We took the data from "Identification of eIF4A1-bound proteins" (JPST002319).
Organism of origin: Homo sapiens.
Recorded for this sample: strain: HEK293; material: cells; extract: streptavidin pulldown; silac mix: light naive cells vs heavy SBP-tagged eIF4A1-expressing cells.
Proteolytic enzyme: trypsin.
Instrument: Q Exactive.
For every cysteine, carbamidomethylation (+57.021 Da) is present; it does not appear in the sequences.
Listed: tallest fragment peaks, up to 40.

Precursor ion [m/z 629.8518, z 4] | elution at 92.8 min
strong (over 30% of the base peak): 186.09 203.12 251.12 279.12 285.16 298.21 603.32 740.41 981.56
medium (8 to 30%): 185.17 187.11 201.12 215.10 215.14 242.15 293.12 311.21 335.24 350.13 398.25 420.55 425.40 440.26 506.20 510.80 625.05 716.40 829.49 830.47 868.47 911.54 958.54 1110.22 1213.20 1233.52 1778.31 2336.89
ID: GQVLPAHTLLNTVDVELIYEGVK[+8.0142]
Assignment confidence: 90%
PTMs: a heavy SILAC label on K23
Elemental formula: C108[13C]6H186N26[15N]2O35
Mass error: +0.1 ppm
Explained intensity: 31%
Bonds covered: 8 of 22
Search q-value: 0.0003
Protein match: Acetyl-CoA carboxylase 1 (ACACA, Q13085)
Organism: Homo sapiens
Ion assignments: y3 +GVK[+8.0142] 311.21 | y4 +E 440.26 | y5 +Y 603.32 | y6 +I 716.40 | y7 +L 829.49 | y8 +E 958.54 | b2 +GQ 186.09 | b3 +V 285.16 | internal-YEG 350.13